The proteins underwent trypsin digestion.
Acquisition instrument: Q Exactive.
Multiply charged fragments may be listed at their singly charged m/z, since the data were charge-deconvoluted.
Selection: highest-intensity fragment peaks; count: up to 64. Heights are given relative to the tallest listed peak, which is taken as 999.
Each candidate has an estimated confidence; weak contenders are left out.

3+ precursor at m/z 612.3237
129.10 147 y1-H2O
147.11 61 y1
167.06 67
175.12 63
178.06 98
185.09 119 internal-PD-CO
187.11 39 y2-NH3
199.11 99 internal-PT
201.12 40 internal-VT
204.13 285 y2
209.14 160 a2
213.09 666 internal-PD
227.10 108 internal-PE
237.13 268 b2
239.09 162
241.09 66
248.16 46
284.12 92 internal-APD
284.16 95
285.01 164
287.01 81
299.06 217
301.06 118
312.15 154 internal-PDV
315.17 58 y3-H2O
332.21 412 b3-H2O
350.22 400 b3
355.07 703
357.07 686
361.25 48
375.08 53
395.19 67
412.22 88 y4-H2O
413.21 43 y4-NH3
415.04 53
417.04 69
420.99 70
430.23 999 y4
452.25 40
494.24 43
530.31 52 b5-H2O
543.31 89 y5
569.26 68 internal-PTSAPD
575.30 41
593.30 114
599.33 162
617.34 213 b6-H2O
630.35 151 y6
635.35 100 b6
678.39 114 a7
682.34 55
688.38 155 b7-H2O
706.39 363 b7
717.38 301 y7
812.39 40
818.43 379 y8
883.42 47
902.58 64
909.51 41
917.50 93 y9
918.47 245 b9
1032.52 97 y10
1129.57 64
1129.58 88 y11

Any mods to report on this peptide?
Negative.

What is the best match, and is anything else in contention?
HVLPTSAPDVTSSLPEGK
Posterior probability: 0.99

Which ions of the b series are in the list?
b2, b3, b6, b7 and b9.